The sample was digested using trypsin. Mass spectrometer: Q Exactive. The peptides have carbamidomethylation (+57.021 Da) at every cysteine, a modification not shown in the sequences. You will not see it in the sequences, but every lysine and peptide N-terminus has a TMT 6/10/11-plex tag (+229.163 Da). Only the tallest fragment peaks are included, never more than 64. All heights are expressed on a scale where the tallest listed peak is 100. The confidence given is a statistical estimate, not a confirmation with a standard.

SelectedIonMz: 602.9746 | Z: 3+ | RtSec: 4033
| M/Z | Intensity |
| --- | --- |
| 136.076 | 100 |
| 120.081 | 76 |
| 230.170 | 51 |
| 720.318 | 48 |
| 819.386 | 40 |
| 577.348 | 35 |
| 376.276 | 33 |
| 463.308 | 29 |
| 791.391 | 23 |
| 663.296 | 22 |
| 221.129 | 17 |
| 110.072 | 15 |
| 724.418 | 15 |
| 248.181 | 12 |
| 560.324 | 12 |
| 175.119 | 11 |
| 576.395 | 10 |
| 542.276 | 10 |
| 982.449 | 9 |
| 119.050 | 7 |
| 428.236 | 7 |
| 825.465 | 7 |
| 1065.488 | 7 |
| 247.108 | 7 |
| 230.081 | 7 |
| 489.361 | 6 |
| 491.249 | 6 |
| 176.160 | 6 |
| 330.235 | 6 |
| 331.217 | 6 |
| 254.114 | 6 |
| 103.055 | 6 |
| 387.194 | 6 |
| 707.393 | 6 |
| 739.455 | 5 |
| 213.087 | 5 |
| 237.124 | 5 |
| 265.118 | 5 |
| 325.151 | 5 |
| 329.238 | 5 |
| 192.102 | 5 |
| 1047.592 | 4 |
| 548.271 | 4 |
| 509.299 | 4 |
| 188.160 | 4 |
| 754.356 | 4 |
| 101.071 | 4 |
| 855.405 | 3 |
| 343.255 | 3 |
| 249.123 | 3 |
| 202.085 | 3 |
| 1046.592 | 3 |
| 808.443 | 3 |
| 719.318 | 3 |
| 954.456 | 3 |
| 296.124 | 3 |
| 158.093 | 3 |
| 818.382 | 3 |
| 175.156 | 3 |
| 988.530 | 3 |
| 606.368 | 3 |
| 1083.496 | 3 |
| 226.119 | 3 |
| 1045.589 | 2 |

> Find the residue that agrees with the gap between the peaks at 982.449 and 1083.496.
A residue mass of 101.048, that of threonine (T), matches the observed gap of 101.047.

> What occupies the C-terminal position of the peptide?
K (lysine).

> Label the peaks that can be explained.
mz,ion
376.28,y1+ +K
463.31,y2+ +S
577.35,y3+ +N
724.42,y4+ +F
825.47,y5+ +T
988.53,y6+ +Y
331.22,b1+ +T
491.25,b2+ +C
548.27,b3+ +G
663.30,b4+ +D
720.32,b5+ +G
819.39,b6+ +V
982.45,b7+ +Y
1083.50,b8+ +T
560.32,y3-NH3+
707.39,y4-NH3+
808.44,y5-NH3+
1065.49,b8-H2O+
791.39,a6+
954.46,a7+
221.13,int. TF-CO
237.12,int. YT-CO
247.11,int. YT-H2O
249.12,int. TF
265.12,int. YT
120.08,Imm-F
136.08,Imm-Y
230.17,tag ion

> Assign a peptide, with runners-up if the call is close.
TCGDGVYTFNSK
Probability: 99%